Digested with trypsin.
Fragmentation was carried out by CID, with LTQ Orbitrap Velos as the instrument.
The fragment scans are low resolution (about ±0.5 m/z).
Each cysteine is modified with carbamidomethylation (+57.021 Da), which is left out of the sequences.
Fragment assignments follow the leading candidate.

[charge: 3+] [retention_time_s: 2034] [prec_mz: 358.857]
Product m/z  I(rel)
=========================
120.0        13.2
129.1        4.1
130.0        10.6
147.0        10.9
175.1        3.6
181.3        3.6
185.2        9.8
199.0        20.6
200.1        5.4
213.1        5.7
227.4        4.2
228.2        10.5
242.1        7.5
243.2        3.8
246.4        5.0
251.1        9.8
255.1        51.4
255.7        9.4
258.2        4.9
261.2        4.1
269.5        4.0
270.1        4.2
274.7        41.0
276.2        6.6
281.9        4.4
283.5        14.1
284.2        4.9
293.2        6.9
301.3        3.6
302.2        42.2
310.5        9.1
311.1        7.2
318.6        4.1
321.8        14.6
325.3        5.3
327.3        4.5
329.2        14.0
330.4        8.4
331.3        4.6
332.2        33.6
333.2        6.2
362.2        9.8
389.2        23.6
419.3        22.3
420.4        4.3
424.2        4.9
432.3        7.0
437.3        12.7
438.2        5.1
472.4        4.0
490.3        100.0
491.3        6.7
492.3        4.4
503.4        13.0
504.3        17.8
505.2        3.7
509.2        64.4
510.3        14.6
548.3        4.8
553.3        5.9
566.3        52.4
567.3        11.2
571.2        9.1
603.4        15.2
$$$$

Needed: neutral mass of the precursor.
Neutral mass = 3 × (m/z − 1.00728) = 1073.549 Da.

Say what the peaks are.
147.0 -> y1; 362.2 -> y3; 509.2 -> y4; 255.1 -> y4^2; 251.1 -> b2; 437.3 -> b4; 566.3 -> b5; 283.5 -> b5^2; 258.2 -> y2-NH3; 332.2 -> b3-H2O; 419.3 -> b4-H2O; 548.3 -> b5-H2O; 274.7 -> b5-H2O^2; 120.0 -> immonium F; 420.4 -> b4-H2O+i; 438.2 -> b4+i; 510.3 -> y4+i; 567.3 -> b5+i

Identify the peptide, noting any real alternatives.
HLVSEFSQK
Conf.: high

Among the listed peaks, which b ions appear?
b2, b4 and b5.

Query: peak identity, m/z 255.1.
The ion at m/z 255.1 is y4^2, corresponding to the last 4 residues (FSQK), charge 2+.

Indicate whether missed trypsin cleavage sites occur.
It has none.

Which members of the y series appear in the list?
y1, y3 and y4.